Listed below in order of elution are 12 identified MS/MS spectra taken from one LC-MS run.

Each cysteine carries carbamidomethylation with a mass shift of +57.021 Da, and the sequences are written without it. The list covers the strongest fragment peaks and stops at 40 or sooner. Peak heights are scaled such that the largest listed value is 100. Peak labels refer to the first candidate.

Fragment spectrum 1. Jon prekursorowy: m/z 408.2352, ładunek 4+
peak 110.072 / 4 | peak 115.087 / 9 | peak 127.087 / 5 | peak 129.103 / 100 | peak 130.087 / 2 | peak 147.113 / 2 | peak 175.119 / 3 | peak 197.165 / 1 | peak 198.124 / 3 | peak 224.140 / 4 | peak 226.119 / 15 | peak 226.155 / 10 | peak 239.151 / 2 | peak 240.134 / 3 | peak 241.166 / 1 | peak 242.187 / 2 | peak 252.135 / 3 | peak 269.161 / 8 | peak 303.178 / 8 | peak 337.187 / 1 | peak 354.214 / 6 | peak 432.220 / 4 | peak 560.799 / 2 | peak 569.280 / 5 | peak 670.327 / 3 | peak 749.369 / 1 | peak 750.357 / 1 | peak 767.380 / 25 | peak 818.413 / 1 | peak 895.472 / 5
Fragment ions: 175.119 y(1) +R; 303.178 y(2) +Q; 432.220 y(3) +E; 569.280 y(4) +H; 670.327 y(5) +T; 767.380 y(6) +P; 895.472 y(7) +K; 560.799 y(9)²⁺ +PQ; 337.187 y(11)⁴⁺ +PK; 749.369 y(6)-H2O; 750.357 y(6)-NH3; 129.103 a(1); 198.124 int PQ-CO; 226.119 int PQ; 226.155 int KP; 354.214 int KPQ; 110.072 immonium H
Candidates: {"[+43.0058]-IKPKPQKPTHEQR": "almost certain, 99%"}

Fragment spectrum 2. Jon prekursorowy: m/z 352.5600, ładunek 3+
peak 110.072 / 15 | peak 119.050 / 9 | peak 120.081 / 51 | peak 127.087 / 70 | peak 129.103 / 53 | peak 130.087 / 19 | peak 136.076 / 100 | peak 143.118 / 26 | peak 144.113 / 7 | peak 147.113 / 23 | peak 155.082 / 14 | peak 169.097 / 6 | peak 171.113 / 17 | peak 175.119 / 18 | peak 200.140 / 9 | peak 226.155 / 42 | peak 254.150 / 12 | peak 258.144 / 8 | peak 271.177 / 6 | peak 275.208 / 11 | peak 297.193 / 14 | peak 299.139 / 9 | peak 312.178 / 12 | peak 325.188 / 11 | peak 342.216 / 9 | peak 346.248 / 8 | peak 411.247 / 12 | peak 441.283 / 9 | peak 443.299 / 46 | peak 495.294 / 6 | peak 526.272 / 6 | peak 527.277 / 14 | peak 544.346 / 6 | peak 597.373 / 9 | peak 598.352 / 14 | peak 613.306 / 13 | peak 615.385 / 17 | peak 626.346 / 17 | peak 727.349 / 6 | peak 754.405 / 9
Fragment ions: 147.113 y(1) +K; 275.208 y(2) +K; 346.248 y(3) +A; 443.299 y(4) +P; 544.346 y(5) +T; 615.385 y(6) +A; 271.177 b(2) +[+43.0058]-KV; 342.216 b(3) +A; 441.283 b(4) +V; 129.103 y(1)-H2O; 130.087 y(1)-NH3; 597.373 y(6)-H2O; 598.352 y(6)-NH3; 254.150 b(2)-NH3; 127.087 b(2)-H2O²⁺; 325.188 b(3)-NH3; 495.294 b(5)-NH3; 144.113 a(1); 297.193 int PAK
Candidates: {"[+43.0058]-KVAVATPAKK": "highly likely, 90%"}

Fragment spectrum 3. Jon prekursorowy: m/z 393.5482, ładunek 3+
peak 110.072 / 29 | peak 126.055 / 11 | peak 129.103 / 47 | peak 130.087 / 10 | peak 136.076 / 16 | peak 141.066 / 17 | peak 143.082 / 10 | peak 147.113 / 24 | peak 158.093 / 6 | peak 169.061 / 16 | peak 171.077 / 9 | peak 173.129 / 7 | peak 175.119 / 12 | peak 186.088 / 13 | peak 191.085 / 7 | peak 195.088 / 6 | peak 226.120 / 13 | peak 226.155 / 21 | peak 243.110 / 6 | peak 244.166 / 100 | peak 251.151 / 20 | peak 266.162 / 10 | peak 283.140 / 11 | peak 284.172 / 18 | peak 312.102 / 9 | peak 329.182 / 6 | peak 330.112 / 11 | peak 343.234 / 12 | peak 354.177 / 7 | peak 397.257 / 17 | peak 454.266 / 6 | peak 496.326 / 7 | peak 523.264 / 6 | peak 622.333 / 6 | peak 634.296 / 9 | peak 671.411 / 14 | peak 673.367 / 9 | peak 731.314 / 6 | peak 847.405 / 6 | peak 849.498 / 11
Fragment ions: 147.113 y(1) +K; 244.166 y(2) +P; 343.234 y(3) +V; 671.411 y(6) +SLQ; 186.088 b(2) +AN; 129.103 y(1)-H2O; 130.087 y(1)-NH3; 226.155 y(2)-H2O; 454.266 y(4)-NH3; 169.061 b(2)-NH3; 158.093 a(2); 329.182 int SLQ; 110.072 immonium H
Candidates: {"ANQGHSLQVPK": "almost certain, 99%"}

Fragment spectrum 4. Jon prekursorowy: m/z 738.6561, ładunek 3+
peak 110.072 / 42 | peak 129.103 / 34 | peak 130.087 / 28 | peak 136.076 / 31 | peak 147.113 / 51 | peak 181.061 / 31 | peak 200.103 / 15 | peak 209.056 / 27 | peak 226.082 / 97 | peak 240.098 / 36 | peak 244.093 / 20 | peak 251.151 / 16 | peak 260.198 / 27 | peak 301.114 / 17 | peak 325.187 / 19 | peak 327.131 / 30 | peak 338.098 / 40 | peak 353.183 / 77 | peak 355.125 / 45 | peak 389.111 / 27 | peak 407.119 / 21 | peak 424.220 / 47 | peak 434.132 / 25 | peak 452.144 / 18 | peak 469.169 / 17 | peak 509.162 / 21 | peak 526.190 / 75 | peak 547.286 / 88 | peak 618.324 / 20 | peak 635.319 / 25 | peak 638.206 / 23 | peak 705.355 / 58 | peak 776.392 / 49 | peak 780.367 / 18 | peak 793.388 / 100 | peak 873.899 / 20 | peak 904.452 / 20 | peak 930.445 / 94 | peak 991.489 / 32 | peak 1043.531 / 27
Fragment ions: 147.113 y(1) +K; 260.198 y(2) +I; 635.319 y(5) +SCQ; 793.388 y(7) +SA; 930.445 y(8) +H; 1043.531 y(9) +L; 780.367 y(13)²⁺; 226.082 b(2) +[-17.0265]-QN; 355.125 b(3) +E; 469.169 b(4) +N; 526.190 b(5) +G; 129.103 y(1)-H2O; 130.087 y(1)-NH3; 209.056 b(2)-NH3; 338.098 b(3)-NH3; 452.144 b(4)-NH3; 509.162 b(5)-NH3; 638.206 b(6)-NH3; 327.131 a(3); 244.093 int NE; 251.151 int HL; 301.114 int ENG; 110.072 immonium H; 136.076 immonium Y
Candidates: {"[-17.0265]-QNENGEYTDHLHSASCQIK": "almost certain, 99%"}

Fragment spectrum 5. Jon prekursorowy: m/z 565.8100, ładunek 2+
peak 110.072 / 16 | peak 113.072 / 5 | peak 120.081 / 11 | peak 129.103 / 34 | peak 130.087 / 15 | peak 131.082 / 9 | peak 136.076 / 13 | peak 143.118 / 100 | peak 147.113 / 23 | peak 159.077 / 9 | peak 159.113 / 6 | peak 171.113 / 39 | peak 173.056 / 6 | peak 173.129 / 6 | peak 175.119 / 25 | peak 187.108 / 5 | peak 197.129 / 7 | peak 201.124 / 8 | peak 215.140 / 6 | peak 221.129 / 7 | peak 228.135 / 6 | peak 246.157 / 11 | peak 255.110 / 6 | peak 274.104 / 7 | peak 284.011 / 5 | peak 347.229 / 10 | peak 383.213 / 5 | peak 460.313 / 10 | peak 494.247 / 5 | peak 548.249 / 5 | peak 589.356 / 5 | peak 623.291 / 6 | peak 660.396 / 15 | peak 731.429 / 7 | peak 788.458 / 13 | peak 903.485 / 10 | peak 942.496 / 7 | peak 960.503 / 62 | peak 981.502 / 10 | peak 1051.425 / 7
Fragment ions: 147.113 y(1) +K; 347.229 y(3) +SL; 460.313 y(4) +I; 589.356 y(5) +E; 660.396 y(6) +A; 731.429 y(7) +A; 788.458 y(8) +G; 903.485 y(9) +N[+0.9840]; 960.503 y(10) +G; 171.113 b(2) +AV; 228.135 b(3) +G; 129.103 y(1)-H2O; 130.087 y(1)-NH3; 942.496 y(10)-H2O; 143.118 a(2); 173.056 int GN[+0.9840]; 173.129 int IS-CO; 201.124 int IS
Candidates: {"AVGN[+0.9840]GAAEISLK": "almost certain, 99%"}

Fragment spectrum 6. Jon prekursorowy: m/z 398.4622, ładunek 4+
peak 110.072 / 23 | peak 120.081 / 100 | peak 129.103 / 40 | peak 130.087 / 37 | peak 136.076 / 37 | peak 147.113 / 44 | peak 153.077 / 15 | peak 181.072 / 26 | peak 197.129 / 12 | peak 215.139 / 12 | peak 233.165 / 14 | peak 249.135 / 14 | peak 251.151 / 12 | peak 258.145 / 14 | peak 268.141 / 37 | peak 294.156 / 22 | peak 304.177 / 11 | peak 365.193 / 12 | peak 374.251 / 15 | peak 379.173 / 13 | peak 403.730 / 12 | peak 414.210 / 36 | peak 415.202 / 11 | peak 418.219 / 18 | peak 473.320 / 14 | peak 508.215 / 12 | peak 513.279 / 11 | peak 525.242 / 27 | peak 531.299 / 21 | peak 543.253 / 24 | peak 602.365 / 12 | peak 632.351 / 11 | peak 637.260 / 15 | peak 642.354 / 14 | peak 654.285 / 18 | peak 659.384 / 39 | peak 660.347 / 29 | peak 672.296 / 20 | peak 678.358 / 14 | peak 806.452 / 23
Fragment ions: 147.113 y(1) +K; 659.384 y(5); 806.452 y(6) +F; 403.730 y(6)²⁺; 543.253 b(4); 672.296 b(5) +E; 129.103 y(1)-H2O; 130.087 y(1)-NH3; 258.145 y(2)-H2O; 642.354 y(5)-NH3; 268.141 b(2)-H2O; 525.242 b(4)-H2O; 654.285 b(5)-H2O; 414.210 int REQ; 418.219 int FNR; 513.279 int NRIE; 120.081 immonium F
Candidates: {"EREQELFNRIEK": "highly likely, 90%"}

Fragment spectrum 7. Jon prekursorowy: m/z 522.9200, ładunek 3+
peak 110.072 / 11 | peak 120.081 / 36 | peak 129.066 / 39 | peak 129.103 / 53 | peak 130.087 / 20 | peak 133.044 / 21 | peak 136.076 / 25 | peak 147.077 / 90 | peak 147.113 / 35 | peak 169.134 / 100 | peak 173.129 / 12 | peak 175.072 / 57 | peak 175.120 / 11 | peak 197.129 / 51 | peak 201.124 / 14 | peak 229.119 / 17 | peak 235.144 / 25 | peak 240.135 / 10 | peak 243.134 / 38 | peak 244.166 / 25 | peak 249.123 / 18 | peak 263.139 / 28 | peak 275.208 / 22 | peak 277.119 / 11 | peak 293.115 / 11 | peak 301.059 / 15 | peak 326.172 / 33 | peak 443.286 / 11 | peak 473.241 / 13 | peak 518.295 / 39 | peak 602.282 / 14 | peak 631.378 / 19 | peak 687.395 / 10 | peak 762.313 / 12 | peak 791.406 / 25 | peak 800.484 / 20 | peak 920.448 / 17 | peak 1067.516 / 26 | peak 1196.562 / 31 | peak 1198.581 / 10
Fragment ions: 147.113 y(1) +K; 275.208 y(2) +K; 518.295 y(4) +NE; 631.378 y(5) +I; 791.406 y(6) +C; 920.448 y(7) +E; 1067.516 y(8) +F; 1196.562 y(9) +E; 175.072 b(2) +SS; 129.103 y(1)-H2O; 130.087 y(1)-NH3; 147.077 a(2); 326.172 int PVE; 473.241 int PVEF; 602.282 int PVEFE; 762.313 int PVEFEC; 120.081 immonium F; 133.044 immonium C(cam)
Candidates: {"SSPVEFECINEKK": "almost certain, 99%"}

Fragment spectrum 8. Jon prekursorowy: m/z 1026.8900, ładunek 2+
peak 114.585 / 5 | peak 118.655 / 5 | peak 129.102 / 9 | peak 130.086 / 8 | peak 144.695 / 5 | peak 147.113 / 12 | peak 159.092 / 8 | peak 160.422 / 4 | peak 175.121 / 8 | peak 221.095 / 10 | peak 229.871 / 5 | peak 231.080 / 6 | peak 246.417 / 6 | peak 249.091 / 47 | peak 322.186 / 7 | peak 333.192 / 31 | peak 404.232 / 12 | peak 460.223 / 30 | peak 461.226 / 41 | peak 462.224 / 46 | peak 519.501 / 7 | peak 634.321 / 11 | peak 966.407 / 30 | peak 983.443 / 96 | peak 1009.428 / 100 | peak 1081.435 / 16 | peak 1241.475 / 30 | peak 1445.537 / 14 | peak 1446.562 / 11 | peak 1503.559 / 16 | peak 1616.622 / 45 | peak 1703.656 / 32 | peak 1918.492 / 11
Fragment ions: 147.113 y(1) +K; 333.192 y(2) +W; 404.232 y(3) +A; 634.321 y(5) +TE; 966.407 y(8) +CGD; 1081.435 y(9) +D; 1241.475 y(10) +C; 1445.537 y(12) +GF; 1616.622 y(15) +GGG; 1703.656 y(16) +S; 249.091 b(2) +M[+15.9949]T; 129.102 y(1)-H2O; 130.086 y(1)-NH3; 231.080 b(2)-H2O; 221.095 a(2); 159.092 immonium W
Candidates: {"M[+15.9949]TTSGGGGFCDCGDTEAWK": "almost certain, 99%"}

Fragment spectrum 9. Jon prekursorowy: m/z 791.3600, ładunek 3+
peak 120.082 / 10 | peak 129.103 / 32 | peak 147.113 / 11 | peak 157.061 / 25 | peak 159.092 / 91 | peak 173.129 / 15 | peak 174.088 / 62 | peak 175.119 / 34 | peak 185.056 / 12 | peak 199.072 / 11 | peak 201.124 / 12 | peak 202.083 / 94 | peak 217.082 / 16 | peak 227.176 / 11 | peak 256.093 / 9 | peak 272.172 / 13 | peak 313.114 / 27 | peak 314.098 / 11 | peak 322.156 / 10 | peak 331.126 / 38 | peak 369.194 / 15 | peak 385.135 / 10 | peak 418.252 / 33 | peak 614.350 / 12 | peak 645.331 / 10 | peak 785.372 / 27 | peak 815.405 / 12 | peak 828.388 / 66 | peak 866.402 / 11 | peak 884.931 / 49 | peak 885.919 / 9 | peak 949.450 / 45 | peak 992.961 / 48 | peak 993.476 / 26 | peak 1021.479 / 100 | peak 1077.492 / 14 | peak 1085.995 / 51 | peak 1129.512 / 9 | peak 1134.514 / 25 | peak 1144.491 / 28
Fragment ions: 175.119 y(1) +R; 418.252 y(3) +SR; 828.388 y(15)²⁺; 884.931 y(16)²⁺ +L; 949.450 y(17)²⁺ +E; 992.961 y(18)²⁺ +S; 1021.479 y(19)²⁺ +G; 1085.995 y(20)²⁺ +E; 1129.512 y(21)²⁺ +S; 202.083 b(2) +NS; 331.126 b(3) +E; 645.331 y(12)-H2O²⁺; 1077.492 y(20)-NH3²⁺; 185.056 b(2)-NH3; 313.114 b(3)-H2O; 314.098 b(3)-NH3; 174.088 a(2); 173.129 int LS-CO; 199.072 int SE-H2O; 201.124 int LS; 217.082 int SE
Candidates: {"NSEGSELSCTEGSLTSSLDSRR": "highly likely, 90%"}

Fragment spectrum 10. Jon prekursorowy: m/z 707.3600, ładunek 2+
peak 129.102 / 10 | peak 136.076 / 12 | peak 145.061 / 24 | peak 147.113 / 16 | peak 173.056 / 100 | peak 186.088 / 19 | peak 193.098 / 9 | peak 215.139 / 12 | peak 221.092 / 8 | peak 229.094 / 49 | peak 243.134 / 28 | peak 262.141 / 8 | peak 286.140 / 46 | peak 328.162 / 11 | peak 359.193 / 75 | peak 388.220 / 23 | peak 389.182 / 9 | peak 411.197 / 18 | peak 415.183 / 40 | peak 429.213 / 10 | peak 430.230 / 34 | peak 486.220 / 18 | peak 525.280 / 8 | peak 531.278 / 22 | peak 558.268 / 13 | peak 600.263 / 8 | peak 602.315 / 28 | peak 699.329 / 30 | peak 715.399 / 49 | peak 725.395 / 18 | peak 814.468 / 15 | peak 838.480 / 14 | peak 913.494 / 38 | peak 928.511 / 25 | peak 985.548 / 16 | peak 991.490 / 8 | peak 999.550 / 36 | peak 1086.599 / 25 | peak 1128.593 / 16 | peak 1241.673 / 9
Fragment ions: 147.113 y(1) +K; 262.141 y(2) +D; 359.193 y(3) +P; 430.230 y(4) +A; 531.278 y(5) +T; 602.315 y(6) +A; 715.399 y(7) +L; 814.468 y(8) +V; 928.511 y(9) +N; 999.550 y(10) +A; 1128.593 y(11) +E; 1241.673 y(12) +L; 173.056 b(1) +[+43.0058]-E; 286.140 b(2) +L; 415.183 b(3) +E; 486.220 b(4) +A; 600.263 b(5) +N; 699.329 b(6) +V; 129.102 y(1)-H2O; 145.061 a(1); 186.088 int AN; 215.139 int LE-CO; 243.134 int LE
Candidates: {"[+43.0058]-ELEANVLATAPDK": "highly likely, 90%"}

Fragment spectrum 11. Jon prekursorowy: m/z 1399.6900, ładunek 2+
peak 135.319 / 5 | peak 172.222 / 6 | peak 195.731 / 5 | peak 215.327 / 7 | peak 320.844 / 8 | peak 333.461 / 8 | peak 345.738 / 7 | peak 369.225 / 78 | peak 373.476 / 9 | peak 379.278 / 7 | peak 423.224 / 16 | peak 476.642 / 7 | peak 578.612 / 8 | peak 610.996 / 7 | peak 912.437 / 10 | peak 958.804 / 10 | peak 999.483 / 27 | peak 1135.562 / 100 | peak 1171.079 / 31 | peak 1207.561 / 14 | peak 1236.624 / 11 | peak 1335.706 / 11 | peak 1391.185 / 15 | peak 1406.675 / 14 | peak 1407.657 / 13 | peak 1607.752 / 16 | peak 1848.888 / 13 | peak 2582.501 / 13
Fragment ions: 369.225 y(3) +PPR; 912.437 y(8); 999.483 y(9) +S; 1207.561 y(11) +HA; 1406.675 y(13) +AQ; 1135.562 y(21)²⁺; 1171.079 y(22)²⁺ +A; 423.224 int PPID
Candidates: {"IVEDAPPIDLQAEAQHASGEVEEPPR with an M+1 precursor": "highly likely, 90%"}

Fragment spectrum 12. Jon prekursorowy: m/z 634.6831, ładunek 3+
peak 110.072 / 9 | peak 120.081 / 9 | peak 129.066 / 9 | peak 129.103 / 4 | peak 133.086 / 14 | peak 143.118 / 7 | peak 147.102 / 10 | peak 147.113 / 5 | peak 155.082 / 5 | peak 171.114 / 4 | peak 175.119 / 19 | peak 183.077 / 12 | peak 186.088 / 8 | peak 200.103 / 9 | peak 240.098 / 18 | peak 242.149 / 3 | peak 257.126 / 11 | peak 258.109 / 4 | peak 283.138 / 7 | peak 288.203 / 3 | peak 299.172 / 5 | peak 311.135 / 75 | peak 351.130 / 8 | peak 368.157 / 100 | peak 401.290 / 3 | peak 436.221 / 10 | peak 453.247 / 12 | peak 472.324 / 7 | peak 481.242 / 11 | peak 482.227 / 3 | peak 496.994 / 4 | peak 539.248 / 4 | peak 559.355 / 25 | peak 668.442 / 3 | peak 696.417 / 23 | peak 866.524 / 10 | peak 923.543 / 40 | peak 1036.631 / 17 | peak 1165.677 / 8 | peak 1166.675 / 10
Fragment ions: 175.119 y(1) +R; 288.203 y(2) +L; 401.290 y(3) +L; 472.324 y(4) +A; 559.355 y(5) +S; 696.417 y(6) +H; 866.524 y(8) +GL; 923.543 y(9) +G; 1036.631 y(10) +L; 1165.677 y(11) +E; 183.077 b(2) +[-17.0265]-QA; 311.135 b(3) +Q; 368.157 b(4) +G; 481.242 b(5) +L; 351.130 b(4)-NH3; 155.082 a(2); 283.138 a(3); 453.247 a(5); 143.118 int GL-CO; 171.114 int GL; 186.088 int QG; 200.103 int AQ; 240.098 int QE-H2O; 242.149 int LQ; 257.126 int QQ; 258.109 int QE; 299.172 int QGL; 110.072 immonium H; 1166.675 y(11)+i
Candidates: {"[-17.0265]-QAQGLQQELGGLHSALLR": "highly likely, 90%"}

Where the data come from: Sample from Homo sapiens. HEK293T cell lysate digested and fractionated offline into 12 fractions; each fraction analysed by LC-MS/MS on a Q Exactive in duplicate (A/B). The sample: strain: HEK293T; material: cells; method: Q Exactive, data-dependent MS/MS. Protease for the digest: trypsin. These are HCD spectra.